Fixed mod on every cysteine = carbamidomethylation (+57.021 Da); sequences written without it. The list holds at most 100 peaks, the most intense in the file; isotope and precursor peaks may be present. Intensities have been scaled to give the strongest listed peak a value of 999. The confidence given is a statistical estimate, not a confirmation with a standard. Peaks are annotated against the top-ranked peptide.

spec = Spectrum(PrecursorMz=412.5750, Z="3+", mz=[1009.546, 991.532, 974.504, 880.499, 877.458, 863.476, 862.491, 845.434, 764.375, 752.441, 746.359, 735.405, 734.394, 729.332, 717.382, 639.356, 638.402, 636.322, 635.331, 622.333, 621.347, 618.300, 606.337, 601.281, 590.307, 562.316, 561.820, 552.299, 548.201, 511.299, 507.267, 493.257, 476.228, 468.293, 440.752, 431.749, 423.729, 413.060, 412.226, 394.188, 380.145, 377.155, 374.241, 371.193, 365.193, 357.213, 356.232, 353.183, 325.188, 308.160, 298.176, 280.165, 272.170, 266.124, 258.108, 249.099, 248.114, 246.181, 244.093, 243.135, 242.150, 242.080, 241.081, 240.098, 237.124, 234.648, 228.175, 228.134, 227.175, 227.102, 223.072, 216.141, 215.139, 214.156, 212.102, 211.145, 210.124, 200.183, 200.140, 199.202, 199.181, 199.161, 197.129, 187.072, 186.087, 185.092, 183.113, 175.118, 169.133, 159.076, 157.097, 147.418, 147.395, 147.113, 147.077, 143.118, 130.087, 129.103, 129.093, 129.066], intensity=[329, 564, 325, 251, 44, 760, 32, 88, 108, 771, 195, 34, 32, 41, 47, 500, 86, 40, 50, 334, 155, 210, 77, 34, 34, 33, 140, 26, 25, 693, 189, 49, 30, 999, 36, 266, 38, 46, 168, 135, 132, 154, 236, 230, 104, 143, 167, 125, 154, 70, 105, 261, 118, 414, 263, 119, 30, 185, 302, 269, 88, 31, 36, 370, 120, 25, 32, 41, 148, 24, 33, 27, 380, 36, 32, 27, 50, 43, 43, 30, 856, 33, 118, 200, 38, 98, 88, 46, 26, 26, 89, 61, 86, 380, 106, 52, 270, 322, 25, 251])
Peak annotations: {"147.113": "y1 +K", "246.181": "y2 +V", "374.241": "y3 +Q", "511.299": "y4 +H", "639.356": "y5 +Q", "752.441": "y6 +I", "880.499": "y7 +Q", "440.752": "y7²⁺", "1009.546": "y8 +E", "561.820": "y9²⁺ +L", "227.175": "b2 +LL", "862.491": "b7", "431.749": "b7²⁺", "129.103": "y1-H2O", "130.087": "y1-NH3", "356.232": "y3-H2O", "357.213": "y3-NH3", "622.333": "y5-NH3", "735.405": "y6-NH3", "863.476": "y7-NH3", "991.532": "y8-H2O", "199.181": "a2", "200.140": "internal-QV-CO", "214.156": "internal-QI-CO", "215.139": "internal-LE-CO", "228.134": "internal-QV", "240.098": "internal-EQ-H2O", "242.150": "internal-QI", "243.135": "internal-LE", "258.108": "internal-EQ", "266.124": "internal-QH", "353.183": "internal-LEQ-H2O", "365.193": "internal-HQV", "371.193": "internal-LEQ", "507.267": "internal-QIQH", "200.183": "a2+i", "216.141": "internal-LE-CO+i"}
Leading candidate: LLEQIQHQVK
Certainty: 0.50
Close rivals: ILEQIQHQVK [0.50]
Mass alone cannot separate the I and L versions.
Measured neutral mass: 1234.703 Da

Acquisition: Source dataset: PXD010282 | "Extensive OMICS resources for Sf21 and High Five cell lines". Species in the dataset: Spodoptera frugiperda and Trichoplusia ni. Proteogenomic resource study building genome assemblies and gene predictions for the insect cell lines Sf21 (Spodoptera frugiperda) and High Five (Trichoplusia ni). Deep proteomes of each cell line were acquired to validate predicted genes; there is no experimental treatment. Sample conditions: strain: High Five; material: cells; extract: tryptic peptides, high pH reversed-phase prefractionated; method: MaxQuant Andromeda peak list, HCD FTMS. Digestion enzyme: trypsin. Fragment peaks have been charge-reduced to 1+ wherever their charge could be determined.